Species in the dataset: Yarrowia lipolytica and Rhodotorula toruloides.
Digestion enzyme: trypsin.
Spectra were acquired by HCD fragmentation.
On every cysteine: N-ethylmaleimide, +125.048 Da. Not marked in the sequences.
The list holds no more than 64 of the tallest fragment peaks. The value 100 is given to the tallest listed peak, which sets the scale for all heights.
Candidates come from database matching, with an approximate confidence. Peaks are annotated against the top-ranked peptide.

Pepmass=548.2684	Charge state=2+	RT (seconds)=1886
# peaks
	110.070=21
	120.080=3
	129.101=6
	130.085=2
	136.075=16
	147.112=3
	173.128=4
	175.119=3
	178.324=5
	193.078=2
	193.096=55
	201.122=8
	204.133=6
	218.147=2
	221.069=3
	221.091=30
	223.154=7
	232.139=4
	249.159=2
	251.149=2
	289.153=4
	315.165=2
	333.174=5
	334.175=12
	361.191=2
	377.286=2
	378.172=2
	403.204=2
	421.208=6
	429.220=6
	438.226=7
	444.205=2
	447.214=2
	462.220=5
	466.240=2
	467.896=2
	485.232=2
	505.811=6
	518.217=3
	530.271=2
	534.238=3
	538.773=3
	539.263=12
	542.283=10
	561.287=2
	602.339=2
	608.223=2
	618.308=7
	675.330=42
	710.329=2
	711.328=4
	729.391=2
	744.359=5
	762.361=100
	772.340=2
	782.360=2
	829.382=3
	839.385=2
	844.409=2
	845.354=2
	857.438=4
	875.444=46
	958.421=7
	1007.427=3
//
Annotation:
ion	m/z
y(1)	147.112
y(2)	204.133
y(3)	333.174
y(4)	462.220
y(5)	561.287
y(6)	618.308
y(7)	675.330
y(8)	762.361
y(9)	875.444
y(9)^2+	438.226
b(2)	221.091
b(3)	334.175
b(4)	421.208
y(1)-H2O	129.101
y(1)-NH3	130.085
y(3)-H2O	315.165
y(4)-H2O	444.205
y(8)-H2O	744.359
y(9)-H2O	857.438
y(9)-H2O^2+	429.220
a(2)	193.096
p-H2O^2+	539.263
LS-CO internal	173.128
LS internal	201.122
imm Y	136.075
Match: GYLSGGVEEGK
Posterior probability: 99%
Next best: none
Mods: none
Molecular formula: C47H74N12O18
Precursor error: -2.0 ppm
Explained intensity: 75%
Cleavages seen: 9 of 10
Observed mass: 1094.522 Da
Order not fixed by the main ion series: G1-Y2